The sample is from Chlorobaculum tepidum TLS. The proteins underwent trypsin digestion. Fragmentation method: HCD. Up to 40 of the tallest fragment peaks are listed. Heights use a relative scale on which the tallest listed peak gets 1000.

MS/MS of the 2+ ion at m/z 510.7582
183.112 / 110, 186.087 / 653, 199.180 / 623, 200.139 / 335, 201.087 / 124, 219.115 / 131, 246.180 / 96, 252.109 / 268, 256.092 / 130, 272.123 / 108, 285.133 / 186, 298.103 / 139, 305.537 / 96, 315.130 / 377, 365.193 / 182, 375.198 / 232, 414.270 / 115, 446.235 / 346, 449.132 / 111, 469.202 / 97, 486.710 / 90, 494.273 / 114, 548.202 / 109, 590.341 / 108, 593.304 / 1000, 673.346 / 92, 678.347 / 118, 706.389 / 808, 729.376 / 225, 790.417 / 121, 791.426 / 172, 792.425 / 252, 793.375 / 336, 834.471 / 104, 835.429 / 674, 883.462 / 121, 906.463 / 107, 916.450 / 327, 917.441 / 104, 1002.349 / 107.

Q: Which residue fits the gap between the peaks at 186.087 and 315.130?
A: The separation is 129.043, consistent with glutamate (E) at residue mass 129.043.

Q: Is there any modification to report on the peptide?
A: No reportable modification.

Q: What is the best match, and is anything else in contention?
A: NAEIFAAER (very high, 99%)

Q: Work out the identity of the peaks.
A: {"375.198": "y(3) +AER", "446.235": "y(4) +A", "593.304": "y(5) +F", "706.389": "y(6) +I", "835.429": "y(7) +E", "906.463": "y(8) +A", "186.087": "b(2) +NA", "315.130": "b(3) +E", "298.103": "b(3)-NH3", "201.087": "AE internal", "272.123": "AAE internal"}

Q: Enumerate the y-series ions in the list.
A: y3, y4, y5, y6, y7 and y8.